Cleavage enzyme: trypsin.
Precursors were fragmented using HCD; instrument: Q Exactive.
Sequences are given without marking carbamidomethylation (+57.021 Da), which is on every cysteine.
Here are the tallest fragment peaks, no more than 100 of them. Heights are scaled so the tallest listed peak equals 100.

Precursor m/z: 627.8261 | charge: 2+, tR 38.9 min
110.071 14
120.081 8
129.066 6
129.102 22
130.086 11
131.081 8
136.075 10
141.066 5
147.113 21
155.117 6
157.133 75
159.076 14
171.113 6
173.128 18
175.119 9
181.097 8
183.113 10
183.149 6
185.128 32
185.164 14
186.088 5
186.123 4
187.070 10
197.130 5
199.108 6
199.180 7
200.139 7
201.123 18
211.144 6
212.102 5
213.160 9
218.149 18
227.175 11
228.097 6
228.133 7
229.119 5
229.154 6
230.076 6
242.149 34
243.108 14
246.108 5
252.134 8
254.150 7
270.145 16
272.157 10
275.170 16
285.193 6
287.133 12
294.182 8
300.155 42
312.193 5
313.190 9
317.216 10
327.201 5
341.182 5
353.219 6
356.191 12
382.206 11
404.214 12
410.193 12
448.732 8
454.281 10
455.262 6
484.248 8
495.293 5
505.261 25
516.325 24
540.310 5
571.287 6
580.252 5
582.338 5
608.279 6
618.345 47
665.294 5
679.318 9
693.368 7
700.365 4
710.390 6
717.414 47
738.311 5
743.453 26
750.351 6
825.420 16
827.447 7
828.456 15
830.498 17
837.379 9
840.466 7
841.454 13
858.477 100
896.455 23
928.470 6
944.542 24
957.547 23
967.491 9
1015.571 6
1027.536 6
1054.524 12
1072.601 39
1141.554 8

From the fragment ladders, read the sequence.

The precursor ion (m/z 627.8261, charge 2+) has a neutral mass of 1253.638 Da.

With water plus a proton (19.018) as the starting point, the y ladder from the C-terminus reads:
y1 147.113: +128.095 = K
y2 218.149: +71.036 = A
y3 317.216: +99.067 = V
y4 454.281: +137.065 = H
y5 582.338: +128.057 = Q
y6 710.390: +128.052 = Q
y7 825.420: +115.030 = D
y8 896.455: +71.035 = A
y9 967.491: +71.036 = A
y10 1054.524: +87.033 = S
y11 1141.554: +87.030 = S
Going from the last y ion to the whole peptide (MH+): 113.09 = L/I

Answer: the peptide is LSSAADQQHVAK, with calculated mass 1253.636 Da. The masses do not tell L from I, so that choice is not read from the ladders.

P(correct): 99%
Annotation:
m/z 110.07: imm. H
m/z 129.10: y1-H2O
m/z 130.09: y1-NH3
m/z 147.11: y1
m/z 173.13: a2
m/z 183.11: b2-H2O
m/z 200.14: y2-H2O
m/z 201.12: b2
m/z 218.15: y2
m/z 228.10: int SSA-H2O
m/z 246.11: int SSA
m/z 270.15: b3-H2O
m/z 317.22: y3
m/z 341.18: b4-H2O
m/z 404.21: y7-H2O++
m/z 448.73: y8++
m/z 454.28: y4
m/z 484.25: y9++
m/z 571.29: y11++
m/z 582.34: y5
m/z 693.37: y6-NH3
m/z 710.39: y6
m/z 825.42: y7
m/z 896.46: y8
m/z 967.49: y9
m/z 1054.52: y10
m/z 1141.55: y11